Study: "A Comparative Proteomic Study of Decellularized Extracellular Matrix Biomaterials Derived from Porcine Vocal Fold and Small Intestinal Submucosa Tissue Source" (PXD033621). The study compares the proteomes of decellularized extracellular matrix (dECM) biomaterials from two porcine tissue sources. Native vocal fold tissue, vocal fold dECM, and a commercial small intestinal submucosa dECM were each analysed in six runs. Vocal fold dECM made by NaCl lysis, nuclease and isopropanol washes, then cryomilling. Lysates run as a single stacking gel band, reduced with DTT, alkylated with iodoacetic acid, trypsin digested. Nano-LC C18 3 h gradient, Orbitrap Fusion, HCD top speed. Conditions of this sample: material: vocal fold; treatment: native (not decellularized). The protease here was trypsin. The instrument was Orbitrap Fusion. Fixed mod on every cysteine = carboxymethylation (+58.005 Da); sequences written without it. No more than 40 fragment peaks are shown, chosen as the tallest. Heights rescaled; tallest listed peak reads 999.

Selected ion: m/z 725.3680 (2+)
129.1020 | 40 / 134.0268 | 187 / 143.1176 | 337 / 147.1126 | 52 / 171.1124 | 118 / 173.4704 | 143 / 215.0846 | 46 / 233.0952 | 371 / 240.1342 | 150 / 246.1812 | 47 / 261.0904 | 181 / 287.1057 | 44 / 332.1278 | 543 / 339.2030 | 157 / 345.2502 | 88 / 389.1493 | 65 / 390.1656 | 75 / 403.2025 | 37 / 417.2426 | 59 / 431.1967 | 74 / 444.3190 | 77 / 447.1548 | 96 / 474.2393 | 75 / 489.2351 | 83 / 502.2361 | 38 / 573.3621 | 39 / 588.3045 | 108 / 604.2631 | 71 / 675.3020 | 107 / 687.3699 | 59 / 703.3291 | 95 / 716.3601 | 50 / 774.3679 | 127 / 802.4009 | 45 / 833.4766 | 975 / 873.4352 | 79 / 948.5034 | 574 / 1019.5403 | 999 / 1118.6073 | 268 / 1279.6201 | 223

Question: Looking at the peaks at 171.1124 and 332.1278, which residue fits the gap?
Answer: Observed 161.0154, residue mass 161.0147, matched to cysteine (C) with carboxymethylation.

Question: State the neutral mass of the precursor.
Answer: 1448.721 Da, obtained as 2 × (m/z − 1.00728).

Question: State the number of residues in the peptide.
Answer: The peptide is 13 residues long.

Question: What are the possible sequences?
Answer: GICVADPYEVVVK, 99%

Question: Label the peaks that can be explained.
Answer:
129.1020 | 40 [y1-H2O] / 134.0268 | 187 [?] / 143.1176 | 337 [a2] / 147.1126 | 52 [y1] / 171.1124 | 118 [b2] / 173.4704 | 143 [?] / 215.0846 | 46 [?] / 233.0952 | 371 [int CV-CO] / 240.1342 | 150 [?] / 246.1812 | 47 [y2] / 261.0904 | 181 [int CV] / 287.1057 | 44 [?] / 332.1278 | 543 [b3] / 339.2030 | 157 [?] / 345.2502 | 88 [y3] / 389.1493 | 65 [?] / 390.1656 | 75 [int PYE] / 403.2025 | 37 [a4] / 417.2426 | 59 [y7^2] / 431.1967 | 74 [b4] / 444.3190 | 77 [y4] / 447.1548 | 96 [int CVAD] / 474.2393 | 75 [a5] / 489.2351 | 83 [int PYEV] / 502.2361 | 38 [b5] / 573.3621 | 39 [y5] / 588.3045 | 108 [int PYEVV] / 604.2631 | 71 [?] / 675.3020 | 107 [?] / 687.3699 | 59 [int PYEVVV] / 703.3291 | 95 [?] / 716.3601 | 50 [p-H2O^2] / 774.3679 | 127 [?] / 802.4009 | 45 [?] / 833.4766 | 975 [y7] / 873.4352 | 79 [?] / 948.5034 | 574 [y8] / 1019.5403 | 999 [y9] / 1118.6073 | 268 [y10] / 1279.6201 | 223 [y11]